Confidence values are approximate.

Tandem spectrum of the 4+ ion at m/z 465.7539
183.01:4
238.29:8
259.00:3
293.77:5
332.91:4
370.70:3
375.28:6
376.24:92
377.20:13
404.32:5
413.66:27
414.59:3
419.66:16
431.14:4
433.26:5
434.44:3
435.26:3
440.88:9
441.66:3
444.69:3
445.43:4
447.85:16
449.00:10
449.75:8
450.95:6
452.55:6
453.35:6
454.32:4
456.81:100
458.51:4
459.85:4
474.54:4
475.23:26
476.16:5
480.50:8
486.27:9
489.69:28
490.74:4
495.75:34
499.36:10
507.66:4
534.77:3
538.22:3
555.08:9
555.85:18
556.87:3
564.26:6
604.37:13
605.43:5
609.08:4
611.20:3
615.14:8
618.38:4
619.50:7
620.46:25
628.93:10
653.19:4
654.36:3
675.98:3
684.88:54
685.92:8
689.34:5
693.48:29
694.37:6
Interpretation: QEM(+15.99)HK(+229.16)DLEEVK(+229.16)
ID confidence: confident
Modifications: oxidation on M3, a TMT 6/10/11-plex tag on K5 and a TMT 6/10/11-plex tag on K11
Calculated monoisotopic mass: 1858.9864 Da
Bonds covered: 4 of 10
Source protein: Apolipoprotein A-I (APOA1, P15497)
Location: 107-117
Observed mass: 1858.986 Da
Assignments: y2²⁺ at 238.29, y1 at 376.24, b8³⁺ at 419.66, y2 at 475.23, y2 iso1 at 476.16, y8³⁺ at 486.27, b10³⁺ at 495.75, y3 at 604.37, y3 iso1 at 605.43, b8²⁺ at 628.93, b9²⁺ at 693.48

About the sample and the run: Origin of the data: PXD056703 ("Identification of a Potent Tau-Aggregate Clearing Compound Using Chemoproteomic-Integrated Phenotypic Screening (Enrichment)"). Material from Homo sapiens was analysed. Experimental condition: strain: SH-SY5Y; material: cell lysate; extract: streptavidin enrichment of probe-labelled proteins. Peptides were produced with trypsin as the protease. Precursors were fragmented using CID; instrument: Orbitrap Fusion Lumos. Fragment tolerance: 0.5 m/z.